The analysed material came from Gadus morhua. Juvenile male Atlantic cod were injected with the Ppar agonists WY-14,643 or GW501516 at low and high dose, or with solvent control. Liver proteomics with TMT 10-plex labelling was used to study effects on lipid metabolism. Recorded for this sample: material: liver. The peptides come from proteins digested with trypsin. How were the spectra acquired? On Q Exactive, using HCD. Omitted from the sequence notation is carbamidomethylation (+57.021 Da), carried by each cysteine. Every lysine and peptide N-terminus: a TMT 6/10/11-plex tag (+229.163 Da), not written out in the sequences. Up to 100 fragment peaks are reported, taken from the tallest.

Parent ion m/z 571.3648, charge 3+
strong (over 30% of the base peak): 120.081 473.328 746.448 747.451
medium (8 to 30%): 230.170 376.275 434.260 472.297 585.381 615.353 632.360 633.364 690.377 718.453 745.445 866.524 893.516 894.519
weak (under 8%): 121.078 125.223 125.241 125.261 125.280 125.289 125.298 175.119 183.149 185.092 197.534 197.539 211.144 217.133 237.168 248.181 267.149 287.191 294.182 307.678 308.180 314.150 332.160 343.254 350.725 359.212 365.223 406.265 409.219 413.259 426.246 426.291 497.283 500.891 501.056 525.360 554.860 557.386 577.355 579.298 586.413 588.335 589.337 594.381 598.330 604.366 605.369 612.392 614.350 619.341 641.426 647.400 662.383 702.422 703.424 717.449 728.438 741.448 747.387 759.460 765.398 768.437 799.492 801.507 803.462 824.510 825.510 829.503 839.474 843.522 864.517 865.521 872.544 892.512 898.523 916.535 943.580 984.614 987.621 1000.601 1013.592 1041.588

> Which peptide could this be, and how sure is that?
ELLPFSPLLPK
ID confidence: 99%

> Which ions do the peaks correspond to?
120.081 -> F immonium | 230.170 -> tag ion | 237.168 -> y2^2+ | 314.150 -> internal PFS-18 | 332.160 -> internal PFS | 359.212 -> b1 | 376.275 -> y1 | 472.297 -> b2 | 473.328 -> y2 | 557.386 -> a3 | 585.381 -> b3 | 586.413 -> y3 | 801.507 -> a5 | 829.503 -> b5 | 898.523 -> b6-18 | 916.535 -> b6 | 1013.592 -> b7

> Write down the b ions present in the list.
b1, b2, b3, b5, b6 and b7.

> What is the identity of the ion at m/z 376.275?
m/z 376.275 is assigned as y1, that is, the last residue (K), charge 1+.

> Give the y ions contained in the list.
y1, y2 and y3.

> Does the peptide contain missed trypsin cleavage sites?
Missed cleavages: none.